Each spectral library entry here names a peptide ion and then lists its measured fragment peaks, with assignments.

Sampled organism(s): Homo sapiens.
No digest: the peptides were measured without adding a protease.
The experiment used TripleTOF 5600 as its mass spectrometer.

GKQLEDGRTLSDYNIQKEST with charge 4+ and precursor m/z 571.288
mz:129.1020 int:28 / mz:136.0750 int:34 imm(Y) / mz:186.1240 int:14 b2 / mz:222.1220 int:10 / mz:239.1490 int:29 / mz:242.1490 int:8 internal QL / mz:314.1840 int:12 b3 / mz:386.2050 int:10 internal QKE / mz:427.2720 int:9 b4 / mz:464.2370 int:31 y4
mz:479.2580 int:22 / mz:574.2630 int:22 / mz:574.2710 int:9 / mz:591.3340 int:10 / mz:592.2970 int:50 y5 / mz:630.3210 int:17 / mz:671.3330 int:8 b6 / mz:705.3730 int:22 y6 / mz:732.3620 int:22 b13^2 / mz:745.3500 int:10
mz:819.4450 int:9 / mz:874.3840 int:15 / mz:907.4330 int:8 / mz:987.4650 int:11 / mz:987.4820 int:14 / mz:987.5020 int:9 / mz:1098.5811 int:8 b10 / mz:1115.5210 int:8 / mz:1115.5460 int:11 / mz:1300.6390 int:84 b12
mz:1435.7740 int:11 / mz:1577.7590 int:100 b14 / mz:1690.8430 int:15 b15 / mz:2145.0500 int:10 b19-H2O / mz:2162.0681 int:16 / mz:2228.0759 int:18 / mz:2245.1111 int:26 / mz:2264.1030 int:15 / mz:2280.9851 int:10 / mz:2281.1189 int:30
Match probability: 0.99